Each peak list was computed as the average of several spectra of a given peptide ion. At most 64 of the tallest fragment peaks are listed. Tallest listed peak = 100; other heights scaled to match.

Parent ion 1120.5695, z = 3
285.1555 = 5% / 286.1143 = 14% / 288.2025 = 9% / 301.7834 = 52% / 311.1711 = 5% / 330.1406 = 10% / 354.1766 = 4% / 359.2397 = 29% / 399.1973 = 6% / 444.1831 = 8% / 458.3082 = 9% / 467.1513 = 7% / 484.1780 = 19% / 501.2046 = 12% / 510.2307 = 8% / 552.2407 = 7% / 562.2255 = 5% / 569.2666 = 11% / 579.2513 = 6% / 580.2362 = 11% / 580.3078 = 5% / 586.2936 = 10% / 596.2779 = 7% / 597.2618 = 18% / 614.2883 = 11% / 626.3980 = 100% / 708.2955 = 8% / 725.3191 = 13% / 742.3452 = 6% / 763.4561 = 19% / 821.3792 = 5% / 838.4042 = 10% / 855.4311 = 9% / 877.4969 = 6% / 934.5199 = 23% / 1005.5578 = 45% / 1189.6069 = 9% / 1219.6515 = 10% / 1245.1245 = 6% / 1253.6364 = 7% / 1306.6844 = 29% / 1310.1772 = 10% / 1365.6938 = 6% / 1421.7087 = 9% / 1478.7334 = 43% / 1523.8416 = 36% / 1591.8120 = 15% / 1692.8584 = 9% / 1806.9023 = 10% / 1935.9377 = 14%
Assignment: SQNNGLQLQNLTIENTLGDSVDAGNHPAVALR
Confidence: 99%
Bond coverage: 22 of 31
Protein's organism: Escherichia coli
Residues the ladder does not order: S1-N3, Q9-I13, V21-D22, P27-A28, L31-R32
Matched peaks: 285.1555: int(NGL) | 286.1143: int(NNG) | 288.2025: y2 | 330.1406: b3 | 359.2397: y3 | 399.1973: int(NNGL) | 444.1831: b4 | 458.3082: y4 | 484.1780: b5-NH3 | 501.2046: b5 | 586.2936: a6 | 596.2779: b6-H2O | 597.2618: b6-NH3 | 614.2883: b6 | 626.3980: y6 | 725.3191: b7-NH3 | 742.3452: b7 | 763.4561: y7 | 838.4042: b8-NH3 | 855.4311: b8 | 877.4969: y8 | 934.5199: y9 | 1005.5578: y10 | 1219.6515: y12 | 1306.6844: y13 | 1421.7087: y14 | 1478.7334: y15 | 1591.8120: y16 | 1692.8584: y17 | 1806.9023: y18 | 1935.9377: y19

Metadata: The sample derives from Escherichia coli. Peptide fragmentation: HCD.